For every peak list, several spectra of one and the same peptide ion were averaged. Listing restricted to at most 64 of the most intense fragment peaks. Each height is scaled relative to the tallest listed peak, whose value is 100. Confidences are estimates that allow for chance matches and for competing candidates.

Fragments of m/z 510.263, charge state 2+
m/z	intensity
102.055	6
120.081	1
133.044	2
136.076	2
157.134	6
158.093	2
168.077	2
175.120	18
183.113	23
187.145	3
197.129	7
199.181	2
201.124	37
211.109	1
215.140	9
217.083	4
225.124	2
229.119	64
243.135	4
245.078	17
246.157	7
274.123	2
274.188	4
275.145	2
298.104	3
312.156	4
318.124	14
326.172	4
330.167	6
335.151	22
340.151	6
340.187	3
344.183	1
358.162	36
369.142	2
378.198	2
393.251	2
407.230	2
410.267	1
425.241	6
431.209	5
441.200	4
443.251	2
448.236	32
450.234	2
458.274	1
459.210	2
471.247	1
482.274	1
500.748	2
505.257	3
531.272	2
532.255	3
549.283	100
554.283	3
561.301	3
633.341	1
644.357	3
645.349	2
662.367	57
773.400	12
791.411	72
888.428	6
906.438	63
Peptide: LDELTLC(cam)R [about even, 50%]; or LDEITLC(cam)R [about even, 50%]
The sequence fits with Ile and with Leu.
Ions assigned for the leading candidate: 102.055: imm(E), 133.044: imm(C(cam)), 158.093: y1-NH3, 175.120: y1, 187.145: LT-CO internal, 197.129: LT-H2O internal, 201.124: a2, 211.109: b2-H2O, 215.140: LT internal, 217.083: DE-CO internal, 225.124: EL-H2O internal, 229.119: b2, 243.135: EL internal, 245.078: DE internal, 274.123: LC(cam) internal, 275.145: y4(2+), 318.124: y2-NH3, 326.172: ELT-H2O internal, 330.167: a3, 335.151: y2, 340.151: b3-H2O, 344.183: ELT internal, 358.162: b3, 431.209: y3-NH3, 443.251: a4, 448.236: y3, 459.210: DELT internal, 471.247: b4, 531.272: y4-H2O, 532.255: y4-NH3, 549.283: y4, 554.283: b5-H2O, 644.357: y5-H2O, 662.367: y5, 773.400: y6-H2O, 791.411: y6, 888.428: y7-H2O, 906.438: y7

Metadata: The specimen is from Homo sapiens. Fragmentation mode: HCD.